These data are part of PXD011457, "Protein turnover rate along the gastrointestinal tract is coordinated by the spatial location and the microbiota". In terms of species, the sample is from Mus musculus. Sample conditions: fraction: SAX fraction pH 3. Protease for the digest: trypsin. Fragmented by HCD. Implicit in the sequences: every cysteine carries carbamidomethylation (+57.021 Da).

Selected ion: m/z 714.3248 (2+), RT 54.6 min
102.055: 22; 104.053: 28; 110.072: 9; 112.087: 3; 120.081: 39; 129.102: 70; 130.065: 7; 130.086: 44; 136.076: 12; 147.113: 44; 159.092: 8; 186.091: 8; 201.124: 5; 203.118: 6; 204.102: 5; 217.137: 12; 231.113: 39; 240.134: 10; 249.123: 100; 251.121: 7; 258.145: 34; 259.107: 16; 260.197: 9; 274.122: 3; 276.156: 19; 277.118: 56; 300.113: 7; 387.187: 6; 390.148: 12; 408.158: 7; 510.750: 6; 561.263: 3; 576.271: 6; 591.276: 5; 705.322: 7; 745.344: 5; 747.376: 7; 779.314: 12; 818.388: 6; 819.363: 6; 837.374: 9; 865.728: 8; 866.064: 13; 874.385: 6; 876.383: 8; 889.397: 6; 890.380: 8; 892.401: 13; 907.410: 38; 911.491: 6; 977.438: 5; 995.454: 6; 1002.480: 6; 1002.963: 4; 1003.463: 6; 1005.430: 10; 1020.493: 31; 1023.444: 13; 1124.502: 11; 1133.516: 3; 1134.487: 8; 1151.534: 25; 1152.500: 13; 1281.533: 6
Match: EFMLCRWEEK [near certain, 99%]
Explained intensity: 76%
Protein: NADH dehydrogenase [ubiquinone] 1 alpha subcomplex subunit 8 (Ndufa8, Q9DCJ5)
Order taken from the database: E1-F2
Assignments: a1 = 102.055, immonium M = 104.053, immonium R-NH3 = 112.087, immonium F = 120.081, y1-H2O = 129.102, y1-NH3 = 130.086, y1 = 147.113, immonium W = 159.092, a2 = 249.123, y2-H2O = 258.145, b2-H2O = 259.107, internal LC = 274.122, y2 = 276.156, b2 = 277.118, y3-H2O = 387.187, b3-H2O = 390.148, b3 = 408.158, y7(2+) = 510.750, internal MLCR = 561.263, y8(2+) = 576.271, y4 = 591.276, prec-H2O(2+) = 705.322, y5 = 747.376, b6-H2O = 819.363, b6 = 837.374, y6-H2O = 889.397, y6-NH3 = 890.380, y6 = 907.410, a7 = 995.454, y7-H2O = 1002.480, y7-NH3 = 1003.463, y7 = 1020.493, b7 = 1023.444, a8 = 1124.502, y8-H2O = 1133.516, b8-H2O = 1134.487, y8 = 1151.534, b8 = 1152.500, b9 = 1281.533